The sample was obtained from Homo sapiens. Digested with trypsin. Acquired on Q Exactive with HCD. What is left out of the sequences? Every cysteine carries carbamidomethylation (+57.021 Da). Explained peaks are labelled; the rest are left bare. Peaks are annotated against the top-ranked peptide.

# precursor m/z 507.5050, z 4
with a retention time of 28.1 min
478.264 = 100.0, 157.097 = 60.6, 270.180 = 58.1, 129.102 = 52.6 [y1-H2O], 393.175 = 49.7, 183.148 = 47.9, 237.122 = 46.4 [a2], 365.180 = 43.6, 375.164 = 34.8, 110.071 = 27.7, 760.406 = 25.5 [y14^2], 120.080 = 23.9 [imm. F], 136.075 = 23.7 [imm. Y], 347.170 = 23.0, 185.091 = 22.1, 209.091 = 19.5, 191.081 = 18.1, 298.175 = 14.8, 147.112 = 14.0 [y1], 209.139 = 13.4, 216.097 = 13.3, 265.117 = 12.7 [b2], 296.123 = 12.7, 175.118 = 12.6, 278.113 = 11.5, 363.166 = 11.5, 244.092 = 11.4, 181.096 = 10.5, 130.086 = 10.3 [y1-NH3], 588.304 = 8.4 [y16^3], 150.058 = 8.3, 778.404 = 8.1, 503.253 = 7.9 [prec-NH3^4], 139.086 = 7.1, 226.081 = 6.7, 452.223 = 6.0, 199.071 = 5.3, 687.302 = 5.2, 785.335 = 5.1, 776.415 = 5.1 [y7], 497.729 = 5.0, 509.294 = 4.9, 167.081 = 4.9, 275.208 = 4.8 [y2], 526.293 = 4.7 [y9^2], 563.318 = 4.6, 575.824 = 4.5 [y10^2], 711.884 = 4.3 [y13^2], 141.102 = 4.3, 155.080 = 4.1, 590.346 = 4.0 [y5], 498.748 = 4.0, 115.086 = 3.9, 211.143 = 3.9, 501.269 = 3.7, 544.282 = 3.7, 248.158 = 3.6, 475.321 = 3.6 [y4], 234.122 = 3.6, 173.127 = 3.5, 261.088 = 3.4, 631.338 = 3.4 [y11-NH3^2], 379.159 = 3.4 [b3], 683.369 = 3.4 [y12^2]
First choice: TYNEPGSQVFKDAN(+0.98)SIKK
ID confidence: almost certain, 98%
Modified residues: deamidation on N14
Chemical formula: C89H139N23O31
Theoretical neutral mass: 2026.0007 Da
Cleavages seen: 12 of 17
Organism: Homo sapiens
Neutral mass: 2025.991 Da
Order not fixed by the main ion series: T1-Y2, S7-Q8, F10-K11, D12-A13, S15-I16